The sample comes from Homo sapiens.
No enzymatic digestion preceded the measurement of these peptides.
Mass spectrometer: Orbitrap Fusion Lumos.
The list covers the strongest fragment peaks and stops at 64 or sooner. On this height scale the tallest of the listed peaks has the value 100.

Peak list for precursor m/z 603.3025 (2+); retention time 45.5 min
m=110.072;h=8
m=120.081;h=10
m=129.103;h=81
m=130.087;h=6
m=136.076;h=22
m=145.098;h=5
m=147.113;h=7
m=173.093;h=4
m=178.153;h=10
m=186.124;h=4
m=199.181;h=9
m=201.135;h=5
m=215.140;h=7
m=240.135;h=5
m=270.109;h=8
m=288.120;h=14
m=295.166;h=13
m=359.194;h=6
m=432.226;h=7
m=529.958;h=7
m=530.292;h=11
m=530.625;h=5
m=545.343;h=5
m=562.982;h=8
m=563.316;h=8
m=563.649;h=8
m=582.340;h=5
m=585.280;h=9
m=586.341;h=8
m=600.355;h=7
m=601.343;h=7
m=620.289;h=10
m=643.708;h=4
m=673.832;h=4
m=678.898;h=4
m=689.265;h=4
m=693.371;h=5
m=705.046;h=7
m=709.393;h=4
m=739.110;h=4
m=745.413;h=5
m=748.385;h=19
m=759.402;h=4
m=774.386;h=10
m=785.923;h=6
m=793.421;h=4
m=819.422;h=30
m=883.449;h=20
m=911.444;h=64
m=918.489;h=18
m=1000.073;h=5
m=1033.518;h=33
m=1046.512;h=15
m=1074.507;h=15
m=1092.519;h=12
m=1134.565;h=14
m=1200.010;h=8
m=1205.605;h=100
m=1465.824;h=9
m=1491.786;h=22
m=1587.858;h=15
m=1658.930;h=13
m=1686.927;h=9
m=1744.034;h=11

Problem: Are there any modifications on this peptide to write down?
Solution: Negative.

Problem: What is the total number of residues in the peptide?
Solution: 11 residues long.

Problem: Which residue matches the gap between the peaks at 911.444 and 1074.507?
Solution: With a residue mass of 163.063, tyrosine (Y) matches the gap of 163.063.

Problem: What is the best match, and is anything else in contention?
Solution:
1) ATDVAKGMHYL: very high

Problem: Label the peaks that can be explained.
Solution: precursor = 1205.61; b9 = 911.44; y9 = 1033.52; y7 = 819.42; Imm-Y = 136.08; a9 = 883.45; y6 = 748.39; y8 = 918.49; b10 = 1074.51; a10 = 1046.51; y10 = 1134.57; b3 = 288.12; y2 = 295.17; b8 = 774.39; y5 = 620.29; Imm-H = 110.07; b3-H2O = 270.11; y3 = 432.23; a2 = 145.10; b2 = 173.09

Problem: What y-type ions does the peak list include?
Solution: y2, y3, y5, y6, y7, y8, y9 and y10.

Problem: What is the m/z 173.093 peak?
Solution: m/z 173.093 represents b2, namely the first 2 residues (AT), charge 1+.

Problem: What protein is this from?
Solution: Mitogen-activated protein kinase kinase kinase 20 (MAP3K20, Q9NYL2), residues 111 to 121.